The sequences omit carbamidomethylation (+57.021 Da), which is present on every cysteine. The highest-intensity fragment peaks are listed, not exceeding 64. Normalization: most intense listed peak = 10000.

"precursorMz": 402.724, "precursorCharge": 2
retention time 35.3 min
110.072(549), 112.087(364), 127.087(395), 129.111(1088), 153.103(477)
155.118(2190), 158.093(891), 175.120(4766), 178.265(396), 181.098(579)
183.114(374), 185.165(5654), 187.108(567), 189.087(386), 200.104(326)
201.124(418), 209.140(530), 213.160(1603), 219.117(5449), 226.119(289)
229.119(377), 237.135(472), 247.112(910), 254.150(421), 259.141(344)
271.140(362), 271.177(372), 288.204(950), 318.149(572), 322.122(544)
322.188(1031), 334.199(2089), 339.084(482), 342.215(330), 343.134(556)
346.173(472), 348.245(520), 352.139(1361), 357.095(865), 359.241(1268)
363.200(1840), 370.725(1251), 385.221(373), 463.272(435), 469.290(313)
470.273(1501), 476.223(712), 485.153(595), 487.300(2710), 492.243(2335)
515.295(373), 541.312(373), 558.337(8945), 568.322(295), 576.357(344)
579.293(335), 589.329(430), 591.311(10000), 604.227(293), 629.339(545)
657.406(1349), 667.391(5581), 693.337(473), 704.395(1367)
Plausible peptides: {"M[+15.9949]VAQALR": "99%"}
Modifications: oxidation on M1
Monoisotopic mass: 803.4324 Da
Share of listed intensity explained: 40%
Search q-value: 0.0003
Source protein: Carbamoyl phosphate synthase large chain (carB, Q2K603)
Species: Rhizobium etli
Precursor neutral mass: 803.433 Da
Fragment matches: 112.087: imm. R-NH3, 158.093: y1-NH3+, 175.120: y1+, 183.114: b2-CH4SO+, 219.117: a2+, 247.112: b2+, 254.150: b3-CH4SO+, 271.140: int AQA, 271.177: y2-NH3+, 288.204: y2+, 318.149: b3+, 342.215: y3-NH3+, 359.241: y3+, 370.725: p-CH4SO++, 469.290: y4-H2O+, 470.273: y4-NH3+, 487.300: y4+, 541.312: y5-NH3+, 558.337: y5+, 657.406: y6+

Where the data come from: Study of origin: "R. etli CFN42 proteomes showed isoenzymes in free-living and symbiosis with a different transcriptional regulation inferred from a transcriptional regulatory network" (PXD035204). Species of origin: Rhizobium etli CFN 42. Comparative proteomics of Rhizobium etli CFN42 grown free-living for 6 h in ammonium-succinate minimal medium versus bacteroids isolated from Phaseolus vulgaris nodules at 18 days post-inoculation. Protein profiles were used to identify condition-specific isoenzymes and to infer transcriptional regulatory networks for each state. Conditions of this sample: strain: CFN42; material: free-living cells; setting: free-living culture; time: 6 h growth; medium: minimal medium with ammonium chloride and succinate. The proteins were cleaved with trypsin. Note that the data were acquired on LTQ with HCD fragmentation.